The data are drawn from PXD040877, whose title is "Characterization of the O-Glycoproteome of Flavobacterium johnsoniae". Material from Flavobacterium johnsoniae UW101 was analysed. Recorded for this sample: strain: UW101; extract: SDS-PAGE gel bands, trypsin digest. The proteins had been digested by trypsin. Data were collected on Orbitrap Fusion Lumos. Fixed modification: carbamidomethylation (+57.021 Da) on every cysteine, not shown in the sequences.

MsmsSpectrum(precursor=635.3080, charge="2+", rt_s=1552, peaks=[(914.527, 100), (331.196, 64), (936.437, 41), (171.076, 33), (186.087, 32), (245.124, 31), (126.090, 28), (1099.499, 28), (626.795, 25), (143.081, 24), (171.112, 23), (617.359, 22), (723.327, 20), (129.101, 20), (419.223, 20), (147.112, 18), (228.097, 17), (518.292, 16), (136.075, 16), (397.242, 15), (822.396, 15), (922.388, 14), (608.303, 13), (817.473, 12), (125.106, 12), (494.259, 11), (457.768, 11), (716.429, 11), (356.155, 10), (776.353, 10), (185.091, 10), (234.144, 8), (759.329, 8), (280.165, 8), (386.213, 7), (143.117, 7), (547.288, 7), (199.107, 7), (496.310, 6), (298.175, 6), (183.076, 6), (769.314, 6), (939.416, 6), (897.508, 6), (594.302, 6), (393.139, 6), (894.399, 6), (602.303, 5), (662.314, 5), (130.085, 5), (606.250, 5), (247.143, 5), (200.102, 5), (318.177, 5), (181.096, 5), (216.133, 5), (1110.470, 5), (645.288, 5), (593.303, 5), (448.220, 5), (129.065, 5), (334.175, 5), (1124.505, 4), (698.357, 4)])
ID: [+42.0106]-KYNVDNYPSK
Posterior probability: 90%
Other possibilities: none close
Precursor error: -1.8 ppm | Explained intensity: 43% | Cleavages seen: 9 of 9 | Organism: Flavobacterium johnsoniae | Precursor neutral mass: 1268.601 Da
Fragment assignments:
y1-H2O: 129.101
y1-NH3: 130.085
immonium Y: 136.075
a1: 143.117
y1: 147.112
b1: 171.112
y2-H2O: 216.133
y2: 234.144
y3: 331.196
b2: 334.175
internal-DNY: 393.139
b3: 448.220
y4: 494.259
b4: 547.288
y5: 608.303
parent-NH3++: 626.795
b5-NH3: 645.288
b5: 662.314
y6: 723.327
b6-NH3: 759.329
b6: 776.353
y7: 822.396
b7-NH3: 922.388
y8: 936.437
b7: 939.416
y9: 1099.499